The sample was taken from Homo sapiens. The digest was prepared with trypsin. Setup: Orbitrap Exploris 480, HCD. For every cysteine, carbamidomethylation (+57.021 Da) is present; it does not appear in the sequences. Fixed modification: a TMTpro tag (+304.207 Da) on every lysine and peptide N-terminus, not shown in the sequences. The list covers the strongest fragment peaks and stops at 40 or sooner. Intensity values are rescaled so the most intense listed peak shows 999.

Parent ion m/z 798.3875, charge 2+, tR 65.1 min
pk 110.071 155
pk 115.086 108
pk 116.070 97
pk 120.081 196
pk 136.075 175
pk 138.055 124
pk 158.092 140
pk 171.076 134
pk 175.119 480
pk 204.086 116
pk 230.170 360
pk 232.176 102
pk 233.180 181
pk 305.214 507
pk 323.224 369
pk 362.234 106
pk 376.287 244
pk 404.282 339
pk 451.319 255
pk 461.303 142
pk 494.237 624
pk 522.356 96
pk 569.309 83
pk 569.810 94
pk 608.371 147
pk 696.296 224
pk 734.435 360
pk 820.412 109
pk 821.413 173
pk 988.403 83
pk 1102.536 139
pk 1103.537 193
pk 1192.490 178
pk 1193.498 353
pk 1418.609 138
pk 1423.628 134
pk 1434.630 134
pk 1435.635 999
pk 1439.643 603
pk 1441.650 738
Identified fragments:
immonium F: 120.081
immonium Y: 136.075
y1-NH3: 158.092
y1: 175.119
intact tag: 305.214
a1: 376.287
b1: 404.282
b2: 461.303
y4: 494.237
b3: 608.371
y6: 696.296
y8: 988.403
b7: 1102.536
y10: 1192.490
Assignment: VGFYESDVM[Dioxidation]GR 0.85; something unlisted 0.15
Precursor error: -1.1 ppm | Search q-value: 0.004 | Protein's organism: Homo sapiens | Neutral mass: 1594.760 Da